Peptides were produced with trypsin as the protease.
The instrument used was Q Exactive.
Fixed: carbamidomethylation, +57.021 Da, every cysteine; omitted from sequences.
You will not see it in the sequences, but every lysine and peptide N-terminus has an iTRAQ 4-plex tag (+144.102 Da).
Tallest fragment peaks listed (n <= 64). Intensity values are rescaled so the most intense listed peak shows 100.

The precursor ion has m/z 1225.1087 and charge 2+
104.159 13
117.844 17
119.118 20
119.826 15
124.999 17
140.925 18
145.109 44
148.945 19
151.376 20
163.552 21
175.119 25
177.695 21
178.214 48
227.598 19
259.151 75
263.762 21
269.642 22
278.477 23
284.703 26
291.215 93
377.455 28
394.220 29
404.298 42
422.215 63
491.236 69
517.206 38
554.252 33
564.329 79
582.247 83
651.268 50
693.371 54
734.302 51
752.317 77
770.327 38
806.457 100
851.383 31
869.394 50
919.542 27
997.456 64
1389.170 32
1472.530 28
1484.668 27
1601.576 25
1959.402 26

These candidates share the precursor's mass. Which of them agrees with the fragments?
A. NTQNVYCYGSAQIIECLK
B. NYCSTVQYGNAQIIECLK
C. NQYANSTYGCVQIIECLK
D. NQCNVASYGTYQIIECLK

It is B, NYCSTVQYGNAQIIECLK.

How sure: 0.99
Peak identities: [(291.215, "y1"), (404.298, "y2"), (564.329, "y3"), (693.371, "y4"), (806.457, "y5"), (919.542, "y6"), (259.151, "b1"), (422.215, "b2"), (582.247, "b3"), (770.327, "b5"), (869.394, "b6"), (997.456, "b7"), (651.268, "b4-H2O"), (752.317, "b5-H2O"), (851.383, "b6-H2O"), (394.220, "a2"), (554.252, "a3"), (145.109, "whole tag")]